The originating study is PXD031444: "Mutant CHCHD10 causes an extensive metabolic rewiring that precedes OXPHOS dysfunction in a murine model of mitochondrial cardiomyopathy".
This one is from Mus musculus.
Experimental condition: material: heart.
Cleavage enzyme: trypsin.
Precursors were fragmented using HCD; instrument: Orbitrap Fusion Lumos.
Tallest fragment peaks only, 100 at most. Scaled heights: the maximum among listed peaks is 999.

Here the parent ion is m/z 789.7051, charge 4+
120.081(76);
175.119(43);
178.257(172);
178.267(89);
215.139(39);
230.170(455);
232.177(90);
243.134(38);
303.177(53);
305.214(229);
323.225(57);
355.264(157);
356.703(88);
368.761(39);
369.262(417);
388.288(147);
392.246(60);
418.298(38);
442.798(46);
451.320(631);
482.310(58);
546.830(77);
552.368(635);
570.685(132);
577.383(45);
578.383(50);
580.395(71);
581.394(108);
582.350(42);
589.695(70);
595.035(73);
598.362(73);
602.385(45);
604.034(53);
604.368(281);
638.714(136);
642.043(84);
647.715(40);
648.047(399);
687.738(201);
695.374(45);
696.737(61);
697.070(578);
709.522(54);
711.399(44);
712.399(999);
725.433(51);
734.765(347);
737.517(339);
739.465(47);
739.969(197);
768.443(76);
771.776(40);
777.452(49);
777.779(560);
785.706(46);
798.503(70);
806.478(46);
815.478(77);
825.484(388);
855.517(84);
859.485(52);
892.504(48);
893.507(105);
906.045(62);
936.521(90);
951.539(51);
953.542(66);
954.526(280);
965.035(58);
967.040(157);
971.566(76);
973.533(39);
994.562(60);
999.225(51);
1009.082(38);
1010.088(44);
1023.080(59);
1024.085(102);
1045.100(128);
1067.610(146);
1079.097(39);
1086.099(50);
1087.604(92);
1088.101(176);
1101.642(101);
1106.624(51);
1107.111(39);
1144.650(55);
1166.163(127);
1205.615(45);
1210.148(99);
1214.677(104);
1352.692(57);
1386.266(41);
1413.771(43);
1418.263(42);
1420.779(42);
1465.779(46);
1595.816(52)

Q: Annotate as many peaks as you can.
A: y1 +K[TMTpro] (451.320) | y2 +T (552.368) | y3 +C[Carbamidomethyl] (712.399) | y3++ (356.703) | y4 +I (825.484) | y5 +E (954.526) | y6 +L (1067.610) | y7 +F (1214.677) | y15++ (1210.148) | b1 +[TMTpro]-K[TMTpro] (737.517) | b1++ (369.262) | b3++ +PE (482.310) | b4++ +E (546.830) | b5++ +A (582.350) | b6++ +K[TMTpro] (798.503) | b7++ +N (855.517) | b7+++ (570.685) | b8++ +T (906.045) | b8+++ (604.368) | b9++ +M (971.566) | b9+++ (648.047) | b10++ +F (1045.100) | b10+++ (697.070) | b11++ +L (1101.642) | b11+++ (734.765) | b12++ +E (1166.163) | b12+++ (777.779) | b13+++ +I (815.478) | y3-NH3 (695.374) | y5-H2O (936.521) | y13-H2O++ (1088.101) | a1 (709.522) | int LE-CO (215.139) | int LE (243.134) | int PEEAK[TMTpro] (859.485) | int PEEAK[TMTpro]N (973.533) | imm. F (120.081) | tag ion (305.214)

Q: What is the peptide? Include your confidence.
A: [TMTpro]-K[TMTpro]PEEAK[TMTpro]NTMFLEIC[Carbamidomethyl]TK[TMTpro]
Match probability: 99%

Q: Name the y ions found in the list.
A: y1, y2, y3, y4, y5, y6, y7 and y15.

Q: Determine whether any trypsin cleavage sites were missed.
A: Yes, 1: after K6.

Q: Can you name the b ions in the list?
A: b1, b3, b4, b5, b6, b7, b8, b9, b10, b11, b12 and b13.